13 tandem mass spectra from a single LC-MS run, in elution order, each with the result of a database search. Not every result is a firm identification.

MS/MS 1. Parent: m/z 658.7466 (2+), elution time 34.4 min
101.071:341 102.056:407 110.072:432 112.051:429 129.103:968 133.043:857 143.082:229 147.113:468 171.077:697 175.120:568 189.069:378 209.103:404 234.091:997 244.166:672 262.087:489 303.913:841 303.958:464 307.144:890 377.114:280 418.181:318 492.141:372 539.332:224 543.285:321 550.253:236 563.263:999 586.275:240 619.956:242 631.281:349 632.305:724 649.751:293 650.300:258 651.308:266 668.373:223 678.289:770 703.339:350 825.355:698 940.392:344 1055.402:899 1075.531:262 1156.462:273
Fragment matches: 147.113 [y1 +K], 307.144 [y2 +C[Carbamidomethyl]], 563.263 [y5 +GAQ], 678.289 [y6 +N[Deamidated]], 825.355 [y7 +F], 940.392 [y8 +D], 1156.462 [y10 +TD], 262.087 [b2 +C[Carbamidomethyl]T], 377.114 [b3 +D], 492.141 [b4 +D], 129.103 [y1-H2O], 418.181 [y3-NH3], 133.043 [a1], 234.091 [a2], 649.751 [precursor-H2O²⁺], 101.071 [Imm-Q]
Proposed sequence: C[Carbamidomethyl]TDDFN[Deamidated]GAQC[Carbamidomethyl]K
Chance of being right: 0.99
Mods: carbamidomethylation on C1, deamidation on N6 and carbamidomethylation on C10
Formula: C51H77N15O22S2
Calculated monoisotopic mass: 1315.4809 Da
Mass error: -1.7 ppm
Neutral mass: 1315.479 Da

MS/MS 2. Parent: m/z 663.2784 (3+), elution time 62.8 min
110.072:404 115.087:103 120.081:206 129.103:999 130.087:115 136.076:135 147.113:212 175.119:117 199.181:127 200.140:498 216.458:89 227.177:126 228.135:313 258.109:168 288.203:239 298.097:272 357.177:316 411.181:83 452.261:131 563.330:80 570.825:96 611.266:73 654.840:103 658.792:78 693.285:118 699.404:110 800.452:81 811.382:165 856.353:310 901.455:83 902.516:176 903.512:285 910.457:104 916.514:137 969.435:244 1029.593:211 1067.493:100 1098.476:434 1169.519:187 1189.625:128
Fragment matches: 147.113 [y1 +K], 611.266 [y5], 811.382 [y7 +SL], 910.457 [y8 +V], 129.103 [y1-H2O], 130.087 [y1-NH3], 110.072 [Imm-H], 120.081 [Imm-F], 136.076 [Imm-Y]
Proposed sequence: FDGC[Carbamidomethyl]HC[Carbamidomethyl]DSVVSLEN[Deamidated]GYK
Chance of being right: 0.85
Lower-ranked matches: another sequence or form - 0.15
Mods: carbamidomethylation on C4, carbamidomethylation on C6 and deamidation on N14
Formula: C83H122N22O31S2
Calculated monoisotopic mass: 1986.8088 Da
Mass error: +2.3 ppm
Neutral mass: 1986.813 Da

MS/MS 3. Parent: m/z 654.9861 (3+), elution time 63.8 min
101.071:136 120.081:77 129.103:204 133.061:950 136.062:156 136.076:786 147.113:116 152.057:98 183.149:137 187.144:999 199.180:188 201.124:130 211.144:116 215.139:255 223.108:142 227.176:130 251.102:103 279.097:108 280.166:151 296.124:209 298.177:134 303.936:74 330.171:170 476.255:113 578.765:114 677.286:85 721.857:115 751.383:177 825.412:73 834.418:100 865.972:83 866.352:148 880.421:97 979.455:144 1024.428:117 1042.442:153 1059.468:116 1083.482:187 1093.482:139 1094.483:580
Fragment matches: 133.061 [y1 +N], 296.124 [y2 +Y], 1042.442 [b10], 834.418 [b16²⁺], 279.097 [y2-NH3], 721.857 [y13-H2O²⁺], 1024.428 [b10-H2O], 825.412 [b16-H2O²⁺], 280.166 [internal PLS-H2O], 298.177 [internal PLS], 136.076 [Imm-Y]
Proposed sequence: TSEANHDSSLKPLSISYN
Chance of being right: 0.60
Lower-ranked matches: another sequence or form - 0.40
Neutral mass: 1961.936 Da

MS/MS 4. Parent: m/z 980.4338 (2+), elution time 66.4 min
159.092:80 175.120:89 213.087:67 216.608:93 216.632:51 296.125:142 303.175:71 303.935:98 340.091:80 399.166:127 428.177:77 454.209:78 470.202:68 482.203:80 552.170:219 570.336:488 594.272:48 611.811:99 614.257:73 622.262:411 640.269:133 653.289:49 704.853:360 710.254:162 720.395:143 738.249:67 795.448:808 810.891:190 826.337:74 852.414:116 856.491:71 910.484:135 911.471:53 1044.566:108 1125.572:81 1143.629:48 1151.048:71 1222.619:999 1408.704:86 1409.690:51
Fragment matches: 175.120 [y1 +R], 303.175 [y2 +Q], 570.336 [y5 +PGL], 795.448 [y7 +PQ], 910.484 [y8 +D], 1125.572 [y10 +SQ], 1222.619 [y11 +P], 611.811 [y11²⁺], 1408.704 [y12 +W], 704.853 [y12²⁺], 810.891 [y14²⁺ +PD], 340.091 [b3 +AST[Phospho]], 552.170 [b5 +PD], 738.249 [b6 +W], 852.414 [y15-H3PO4²⁺], 640.269 [b6-H3PO4], 710.254 [a6], 213.087 [internal PD], 399.166 [internal PDW], 428.177 [internal PSQD], 653.289 [internal PSQDPQ], 159.092 [Imm-W]
Proposed sequence: AST[Phospho]PDWPSQDPQPGLQR
Chance of being right: 0.80
Lower-ranked matches: AS[Phospho]TPDWPSQDPQPGLQR - 0.15
Localization is not certain.
Neutral mass: 1958.853 Da

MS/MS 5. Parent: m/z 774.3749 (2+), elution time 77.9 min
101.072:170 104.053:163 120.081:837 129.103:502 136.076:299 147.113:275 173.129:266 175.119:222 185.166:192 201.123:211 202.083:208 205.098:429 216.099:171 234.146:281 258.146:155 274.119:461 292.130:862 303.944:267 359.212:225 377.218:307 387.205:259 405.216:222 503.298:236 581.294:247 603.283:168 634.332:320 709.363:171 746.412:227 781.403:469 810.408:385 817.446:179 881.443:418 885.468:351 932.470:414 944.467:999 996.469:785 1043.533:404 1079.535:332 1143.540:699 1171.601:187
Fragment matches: 175.119 [y1 +R], 503.298 [y4 +TLN], 634.332 [y5 +M], 781.403 [y6 +F], 944.467 [y7 +Y], 1043.533 [y8 +V], 1171.601 [y9 +Q], 202.083 [b3 +SGG], 603.283 [b7], 101.072 [Imm-Q], 104.053 [Imm-M], 120.081 [Imm-F], 136.076 [Imm-Y]
Proposed sequence: SGGSSQVYFMTLNR with an M+1 precursor
Chance of being right: 0.90
Mods: none
Formula: C66H103N19O22S
Calculated monoisotopic mass: 1545.7246 Da
Neutral mass: 1546.735 Da (M+1 peak)

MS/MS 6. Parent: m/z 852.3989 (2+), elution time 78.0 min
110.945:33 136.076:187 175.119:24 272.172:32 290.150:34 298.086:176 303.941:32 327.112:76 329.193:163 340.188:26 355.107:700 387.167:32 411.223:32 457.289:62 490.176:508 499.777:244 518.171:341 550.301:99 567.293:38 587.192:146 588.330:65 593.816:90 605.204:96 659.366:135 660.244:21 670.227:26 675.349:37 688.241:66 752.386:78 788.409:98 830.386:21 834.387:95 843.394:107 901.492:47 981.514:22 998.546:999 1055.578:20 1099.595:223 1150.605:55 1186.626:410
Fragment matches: 175.119 [y1 +R], 272.172 [y2 +P], 329.193 [y3 +G], 457.289 [y4 +K], 588.330 [y5 +M], 659.366 [y6 +A], 788.409 [y7 +E], 901.492 [y8 +L], 998.546 [y9 +P], 499.777 [y9²⁺], 1099.595 [y10 +T], 550.301 [y10²⁺], 1186.626 [y11 +S], 593.816 [y11²⁺], 675.349 [y12²⁺ +Y], 752.386 [y14²⁺ +PG], 298.086 [b3 +C[Pyro-carbamidomethyl]GP], 355.107 [b4 +G], 518.171 [b5 +Y], 605.204 [b6 +S], 981.514 [y9-NH3], 587.192 [b6-H2O], 688.241 [b7-H2O], 327.112 [a4], 490.176 [a5], 843.394 [precursor-H2O²⁺], 340.188 [internal PLE], 411.223 [internal PLEA], 136.076 [Imm-Y]
Proposed sequence: C[Pyro-carbamidomethyl]GPGYSTPLEAMKGPR
Chance of being right: 0.75
Lower-ranked matches: another sequence or form - 0.25
Neutral mass: 1702.783 Da

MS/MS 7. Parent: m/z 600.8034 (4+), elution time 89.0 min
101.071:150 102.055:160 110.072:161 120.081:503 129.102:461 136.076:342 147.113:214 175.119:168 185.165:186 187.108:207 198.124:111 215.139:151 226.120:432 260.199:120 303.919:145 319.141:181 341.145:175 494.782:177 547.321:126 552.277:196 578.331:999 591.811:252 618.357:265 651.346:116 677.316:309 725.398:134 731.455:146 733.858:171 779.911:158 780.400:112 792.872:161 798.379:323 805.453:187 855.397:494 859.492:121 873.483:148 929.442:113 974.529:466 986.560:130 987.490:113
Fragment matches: 147.113 [y1 +K], 260.199 [y2 +I], 578.331 [y5 +GNF], 805.453 [y7 +NI], 677.316 [b11²⁺], 733.858 [b12²⁺ +L], 798.379 [b13²⁺ +E], 855.397 [b14²⁺ +N], 129.102 [y1-H2O], 319.141 [internal GNF], 101.071 [Imm-Q], 102.055 [Imm-E], 110.072 [Imm-H], 120.081 [Imm-F]
Proposed sequence: KVNESTQN[Deamidated]WHQLENIGNFIK
Chance of being right: 0.35
Lower-ranked matches: KVN[Deamidated]ESTQNWHQLENIGNFIK - 0.35; KVNESTQNWHQ[Deamidated]LENIGNFIK - 0.05; KVNESTQ[Deamidated]NWHQLENIGNFIK - 0.05; another sequence or form - 0.20
Localization is not certain.
Neutral mass: 2399.184 Da

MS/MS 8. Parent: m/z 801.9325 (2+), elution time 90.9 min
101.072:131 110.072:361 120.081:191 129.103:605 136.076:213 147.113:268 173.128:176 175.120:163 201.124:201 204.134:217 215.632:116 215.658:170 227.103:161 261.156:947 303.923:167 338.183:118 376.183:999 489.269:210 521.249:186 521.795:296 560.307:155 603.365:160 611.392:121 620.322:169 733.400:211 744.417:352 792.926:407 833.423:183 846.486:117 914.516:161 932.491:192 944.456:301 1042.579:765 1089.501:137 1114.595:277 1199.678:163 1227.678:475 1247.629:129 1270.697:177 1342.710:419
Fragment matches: 147.113 [y1 +K], 204.134 [y2 +G], 261.156 [y3 +G], 376.183 [y4 +N[Deamidated]], 489.269 [y5 +L], 560.307 [y6 +A], 744.417 [y14²⁺], 611.392 [b5], 914.516 [b8 +ATM], 1114.595 [b10 +EA], 1227.678 [b11 +L], 1342.710 [b12 +N[Deamidated]], 129.103 [y1-H2O], 1199.678 [a11], 792.926 [precursor-H2O²⁺]
Proposed sequence: DRLLLATMEALN[Deamidated]GGK
Chance of being right: 0.95
Mods: deamidation on N12
Formula: C68H119N19O23S
Calculated monoisotopic mass: 1601.8447 Da
Mass error: +3.6 ppm
Neutral mass: 1601.850 Da

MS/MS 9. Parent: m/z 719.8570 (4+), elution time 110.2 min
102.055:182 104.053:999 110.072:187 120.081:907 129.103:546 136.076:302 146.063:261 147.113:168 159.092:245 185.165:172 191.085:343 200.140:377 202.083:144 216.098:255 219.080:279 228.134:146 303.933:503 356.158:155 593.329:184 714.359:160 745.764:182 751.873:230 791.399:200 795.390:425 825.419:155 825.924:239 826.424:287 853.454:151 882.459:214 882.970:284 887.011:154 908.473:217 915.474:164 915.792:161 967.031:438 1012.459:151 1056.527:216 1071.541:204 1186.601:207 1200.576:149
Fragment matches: 147.113 [y1 +K], 593.329 [y5], 795.390 [y7 +SD], 908.473 [y8 +L], 1071.541 [y9 +Y], 1200.576 [y10 +E], 219.080 [b2 +MS], 129.103 [y1-H2O], 191.085 [a2], 202.083 [internal SN], 216.098 [internal NT], 102.055 [Imm-E], 104.053 [Imm-M], 110.072 [Imm-H], 120.081 [Imm-F], 136.076 [Imm-Y]
Proposed sequence: MSNTAFIVNHFADKVEYLSDGFLEK with an M+1 precursor
Chance of being right: 0.70
Lower-ranked matches: MSNTAFIVN[Deamidated]HFADKVEYLSDGFLEK - 0.15
Either deamidation, or the instrument picked a heavier isotope.
Neutral mass: 2875.399 Da (M+1 peak)

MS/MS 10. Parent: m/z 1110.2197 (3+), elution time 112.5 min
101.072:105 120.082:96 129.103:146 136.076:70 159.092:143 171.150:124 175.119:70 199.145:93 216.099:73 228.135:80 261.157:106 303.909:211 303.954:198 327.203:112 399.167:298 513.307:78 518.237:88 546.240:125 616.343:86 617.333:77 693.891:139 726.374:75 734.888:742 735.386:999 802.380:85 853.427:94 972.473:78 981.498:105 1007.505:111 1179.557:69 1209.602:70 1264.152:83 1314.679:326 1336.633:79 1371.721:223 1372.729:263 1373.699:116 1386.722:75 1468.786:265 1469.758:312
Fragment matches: 261.157 [y2 +NK], 616.343 [y5 +LQN], 1371.721 [y12], 734.888 [y13²⁺ +P], 1007.505 [y17²⁺], 199.145 [b2 +VV], 327.203 [b3 +Q], 802.380 [b7], 1314.679 [b12], 129.103 [y1-H2O], 726.374 [y13-NH3²⁺], 171.150 [a2], 399.167 [internal PWD], 546.240 [internal PWDF], 101.072 [Imm-Q], 120.082 [Imm-F], 159.092 [Imm-W], 735.386 [y13²⁺ isotope], 1372.729 [y12 isotope]
Proposed sequence: VVQC[Carbamidomethyl]SDLGLDKVPWDFPPDTTLLDLQNNK with an M+1 precursor
Chance of being right: 0.55
Lower-ranked matches: VVQC[Carbamidomethyl]SDLGLDKVPWDFPPDTTLLDLQN[Deamidated]NK - 0.05; another sequence or form - 0.40
Either deamidation, or the instrument picked a heavier isotope.
Neutral mass: 3327.637 Da (M+1 peak)

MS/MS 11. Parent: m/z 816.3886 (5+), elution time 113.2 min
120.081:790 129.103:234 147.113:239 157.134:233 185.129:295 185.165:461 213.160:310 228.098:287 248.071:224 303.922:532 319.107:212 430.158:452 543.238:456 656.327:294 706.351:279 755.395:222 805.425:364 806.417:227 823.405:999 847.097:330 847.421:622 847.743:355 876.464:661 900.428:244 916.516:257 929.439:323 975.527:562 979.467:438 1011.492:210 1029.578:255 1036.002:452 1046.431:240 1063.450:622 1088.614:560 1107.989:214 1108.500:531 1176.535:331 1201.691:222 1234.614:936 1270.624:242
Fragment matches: 147.113 [y1 +K], 979.467 [y15²⁺], 1036.002 [y16²⁺ +I], 1234.614 [y20²⁺], 823.405 [y20³⁺], 900.428 [y22³⁺ +C[Carbamidomethyl]A], 929.439 [y23³⁺ +S], 1063.450 [b10], 1176.535 [b11 +I], 129.103 [y1-H2O], 847.421 [y13-NH3²⁺], 1046.431 [b10-NH3], 185.165 [internal VI-CO], 213.160 [internal VI], 248.071 [internal SC[Carbamidomethyl]], 319.107 [internal SC[Carbamidomethyl]A], 120.081 [Imm-F]
Proposed sequence: ANGSLC[Carbamidomethyl]DPTFILSC[Carbamidomethyl]APSNVIC[Carbamidomethyl]SVIFHNRFDYKDEK with an M+3 precursor
Chance of being right: 0.45
Lower-ranked matches: AN[Deamidated]GSLC[Carbamidomethyl]DPTFILSC[Carbamidomethyl]APSNVIC[Carbamidomethyl]SVIFHNRFDYKDEK with an M+2 precursor - 0.25; ANGSLC[Carbamidomethyl]DPTFILSC[Carbamidomethyl]APSN[Deamidated]VIC[Carbamidomethyl]SVIFHNRFDYKDEK with an M+2 precursor - 0.20
Either deamidation, or the instrument picked a heavier isotope.
Neutral mass: 4076.907 Da (M+3 peak)

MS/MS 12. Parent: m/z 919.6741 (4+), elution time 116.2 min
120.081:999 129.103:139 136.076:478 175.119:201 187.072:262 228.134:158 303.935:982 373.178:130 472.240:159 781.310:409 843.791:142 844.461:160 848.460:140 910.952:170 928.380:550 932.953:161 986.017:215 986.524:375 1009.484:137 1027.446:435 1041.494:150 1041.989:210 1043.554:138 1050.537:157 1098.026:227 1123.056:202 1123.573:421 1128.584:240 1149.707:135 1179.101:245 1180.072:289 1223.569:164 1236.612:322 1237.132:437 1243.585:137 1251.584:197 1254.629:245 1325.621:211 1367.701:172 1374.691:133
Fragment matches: 175.119 [y1 +R], 1374.691 [y11], 1041.494 [y16²⁺], 1098.026 [y17²⁺ +L], 1251.584 [y20²⁺ +GSY], 187.072 [b2 +AD], 781.310 [b8], 928.380 [b9 +F], 1027.446 [b10 +V], 1128.584 [y9-H2O], 1009.484 [y16-CH4SO²⁺], 120.081 [Imm-F], 136.076 [Imm-Y], 1041.989 [y16²⁺ isotope]
Proposed sequence: ADHGDDVAFVFGSYLW[Dioxidation]DM[Oxidation]NLDLTEEEELLKR
Chance of being right: 0.35
Lower-ranked matches: another sequence or form - 0.65
Neutral mass: 3674.667 Da

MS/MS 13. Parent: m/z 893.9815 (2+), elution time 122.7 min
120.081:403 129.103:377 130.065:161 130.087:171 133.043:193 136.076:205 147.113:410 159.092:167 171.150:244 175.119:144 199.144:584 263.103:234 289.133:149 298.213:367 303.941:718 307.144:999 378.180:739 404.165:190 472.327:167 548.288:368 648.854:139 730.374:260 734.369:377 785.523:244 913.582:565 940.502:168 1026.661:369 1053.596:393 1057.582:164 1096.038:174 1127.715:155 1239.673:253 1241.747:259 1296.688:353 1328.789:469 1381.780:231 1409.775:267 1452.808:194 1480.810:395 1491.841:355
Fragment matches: 147.113 [y1 +K], 307.144 [y2 +C[Carbamidomethyl]], 378.180 [y3 +A], 548.288 [y5 +GL], 734.369 [y6 +W], 1057.582 [y9 +PII], 404.165 [b3 +C[Pyro-carbamidomethyl]IF], 730.374 [b6 +LGR], 940.502 [b8 +PI], 1053.596 [b9 +I], 1239.673 [b10 +W], 1296.688 [b11 +G], 648.854 [b11²⁺], 1409.775 [b12 +L], 1480.810 [b13 +A], 129.103 [y1-H2O], 130.087 [y1-NH3], 289.133 [y2-H2O], 1381.780 [a12], 120.081 [Imm-F], 133.043 [Imm-C(cam)], 159.092 [Imm-W]
Proposed sequence: C[Pyro-carbamidomethyl]IFLGRPIIWGLAC[Carbamidomethyl]K
Chance of being right: 0.70
Lower-ranked matches: another sequence or form - 0.30
Neutral mass: 1785.948 Da

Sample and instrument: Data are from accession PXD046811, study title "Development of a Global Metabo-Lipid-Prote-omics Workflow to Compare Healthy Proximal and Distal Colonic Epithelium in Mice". The sample material stems from Mus musculus. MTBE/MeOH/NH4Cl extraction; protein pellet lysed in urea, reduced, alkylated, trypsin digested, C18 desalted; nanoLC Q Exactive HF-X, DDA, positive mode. Experimental condition: genotype: wild type; health: healthy. The protease here was trypsin. MS/MS on Q Exactive HF-X, fragmentation by HCD.